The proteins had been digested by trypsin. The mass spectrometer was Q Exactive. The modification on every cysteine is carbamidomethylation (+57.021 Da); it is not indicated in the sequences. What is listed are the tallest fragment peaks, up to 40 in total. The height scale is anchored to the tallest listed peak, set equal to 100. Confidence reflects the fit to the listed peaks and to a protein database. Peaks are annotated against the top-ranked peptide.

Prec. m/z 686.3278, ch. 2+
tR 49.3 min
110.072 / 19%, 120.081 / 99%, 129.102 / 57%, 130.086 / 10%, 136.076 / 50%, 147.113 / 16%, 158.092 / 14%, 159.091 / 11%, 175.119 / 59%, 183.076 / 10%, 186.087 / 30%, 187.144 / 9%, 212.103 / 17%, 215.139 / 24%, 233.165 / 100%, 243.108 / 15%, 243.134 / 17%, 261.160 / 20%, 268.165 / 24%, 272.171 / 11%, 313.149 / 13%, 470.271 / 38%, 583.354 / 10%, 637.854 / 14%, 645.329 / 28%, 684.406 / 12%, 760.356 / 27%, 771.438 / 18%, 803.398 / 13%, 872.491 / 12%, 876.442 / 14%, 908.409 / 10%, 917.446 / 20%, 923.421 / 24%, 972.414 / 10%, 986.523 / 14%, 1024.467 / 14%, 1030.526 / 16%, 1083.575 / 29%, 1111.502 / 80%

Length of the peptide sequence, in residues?
Its length is 11 residues.

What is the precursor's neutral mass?
The calculation (m/z − 1.00728) × 2 returns 1370.641 Da.

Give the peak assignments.
y1	175.119
y5	645.329
y6	760.356
y7	923.421
y8	1024.467
y9	1111.502
b2	261.160
y1-NH3	158.092
a2	233.165
imm. F	120.081
imm. Y	136.076

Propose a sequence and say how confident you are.
FISTYDQLNDR
Confidence: 99%

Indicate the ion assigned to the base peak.
Ion a2 is the peak at m/z 233.165: the first 2 residues (FI), charge 1+, minus CO.